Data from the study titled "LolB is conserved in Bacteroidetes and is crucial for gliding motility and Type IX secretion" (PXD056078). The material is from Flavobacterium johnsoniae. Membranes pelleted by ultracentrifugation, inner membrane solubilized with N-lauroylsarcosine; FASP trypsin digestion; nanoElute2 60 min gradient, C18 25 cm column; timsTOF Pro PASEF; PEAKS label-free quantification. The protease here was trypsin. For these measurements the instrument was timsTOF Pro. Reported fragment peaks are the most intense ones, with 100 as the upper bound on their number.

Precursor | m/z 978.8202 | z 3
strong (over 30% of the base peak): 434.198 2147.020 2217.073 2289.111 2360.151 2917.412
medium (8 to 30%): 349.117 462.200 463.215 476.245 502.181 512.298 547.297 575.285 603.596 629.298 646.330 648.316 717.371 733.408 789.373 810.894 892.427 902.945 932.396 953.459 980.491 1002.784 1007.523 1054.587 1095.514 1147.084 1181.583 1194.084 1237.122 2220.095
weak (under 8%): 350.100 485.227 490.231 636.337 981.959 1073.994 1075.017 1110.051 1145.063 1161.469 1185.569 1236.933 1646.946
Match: M[Oxidation]SNIIAAAEITNADAIHPGYGFLSENAK
Match confidence: 0.90
Competing matches: none
Modified residues: oxidation on M1
Error: +5.4 ppm
Explained intensity: 36%
Backbone bonds with an ion: 6 of 27
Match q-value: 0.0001
Measured neutral mass: 2933.439 Da
Marked peaks: b3 at 349.117; b4 at 462.200; b5 at 575.285; b6-NH3 at 629.298; b6 at 646.330; y22(2+) at 1145.063; b23-NH3(2+) at 1185.569; b23(2+) at 1194.084; y24(2+) at 1237.122; y20 at 2147.020; y22 at 2289.111; y23 at 2360.151